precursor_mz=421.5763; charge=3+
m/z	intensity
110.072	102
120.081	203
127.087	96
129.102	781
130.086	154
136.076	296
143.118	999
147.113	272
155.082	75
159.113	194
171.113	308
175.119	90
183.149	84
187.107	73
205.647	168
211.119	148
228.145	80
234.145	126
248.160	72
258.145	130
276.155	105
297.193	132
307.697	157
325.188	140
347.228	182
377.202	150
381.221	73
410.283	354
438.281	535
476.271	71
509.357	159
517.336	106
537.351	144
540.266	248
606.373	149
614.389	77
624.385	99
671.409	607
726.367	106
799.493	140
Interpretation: ARPLVSVYTEK
Chance of being right: 0.99
Precursor error: +3.2 ppm; Matched intensity: 43%; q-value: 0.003; Specificity: one end was not made by the enzyme
Identified fragments:
- y1+, 147.11
- y2+, 276.16
- y3+, 377.20
- y4+, 540.27
- y6+, 726.37
- b2+, 228.15
- b4+, 438.28
- b5+, 537.35
- b6+, 624.39
- y1-H2O+, 129.10
- y1-NH3+, 130.09
- y2-H2O+, 258.15
- b2-NH3+, 211.12
- b6-H2O+, 606.37
- a5+, 509.36
- imm Y, 136.08

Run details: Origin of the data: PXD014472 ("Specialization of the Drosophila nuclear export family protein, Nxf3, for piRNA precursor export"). The sample was taken from Drosophila melanogaster. The study asks how piRNA precursors from dual-strand clusters in Drosophila ovaries are exported from the nucleus, and identifies Bootlegger and Nxf3 as required factors. Nxf3 was immunoprecipitated from wild-type ovaries and its co-purifying proteins were identified by mass spectrometry. Sample conditions: strain: w1118; material: ovary; genotype: wild type (control); time: 3-5 days old; treatment: Nxf3 immunoprecipitation; extract: anti-Nxf3 immunoprecipitate, on-bead trypsin digest. Proteolysis: trypsin. Instrument: Q Exactive HF; fragmentation: HCD.